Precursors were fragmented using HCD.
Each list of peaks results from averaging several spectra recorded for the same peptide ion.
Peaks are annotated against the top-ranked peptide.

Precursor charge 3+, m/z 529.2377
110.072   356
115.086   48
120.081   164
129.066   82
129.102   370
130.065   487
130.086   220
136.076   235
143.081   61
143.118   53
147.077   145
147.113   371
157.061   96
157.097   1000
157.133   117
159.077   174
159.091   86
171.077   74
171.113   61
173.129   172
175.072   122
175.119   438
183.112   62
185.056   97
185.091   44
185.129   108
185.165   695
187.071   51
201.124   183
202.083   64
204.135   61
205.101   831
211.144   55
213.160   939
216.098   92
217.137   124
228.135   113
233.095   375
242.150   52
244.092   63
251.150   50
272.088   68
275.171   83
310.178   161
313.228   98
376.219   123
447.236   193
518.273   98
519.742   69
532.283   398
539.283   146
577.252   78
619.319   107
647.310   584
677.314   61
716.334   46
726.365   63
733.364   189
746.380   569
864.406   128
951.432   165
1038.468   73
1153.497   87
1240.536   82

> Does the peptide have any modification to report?
Yes, it carries deamidation on N5.

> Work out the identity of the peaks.
147.113 (y1 +K) | 310.178 (y2 +Y) | 447.236 (y3 +H) | 518.273 (y4 +A) | 619.319 (y5 +T) | 733.364 (y6 +N) | 864.406 (y7 +M) | 951.432 (y8 +S) | 1038.468 (y9 +S) | 519.742 (y9^2) | 1153.497 (y10 +N[Deamidated]) | 577.252 (y10^2) | 1240.536 (y11 +S) | 677.314 (y12^2 +L) | 233.095 (b2 +TM) | 129.102 (y1-H2O) | 130.086 (y1-NH3) | 147.077 (y2-NH3^2) | 716.334 (y6-NH3) | 205.101 (a2) | 110.072 (immonium H) | 136.076 (immonium Y)

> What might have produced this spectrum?
TMLSN[Deamidated]SSMNTAHYK
Probability correct: 99%

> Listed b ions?
b2.

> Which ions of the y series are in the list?
y1, y2, y3, y4, y5, y6, y7, y8, y9, y10, y11 and y12.

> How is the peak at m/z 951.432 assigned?
mz=951.432; ion=y8; description=the last 8 residues (SMNTAHYK), charge 1+

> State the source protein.
Periplasmic oligopeptide-binding protein OppA (oppA, P23843), residues 455 to 468.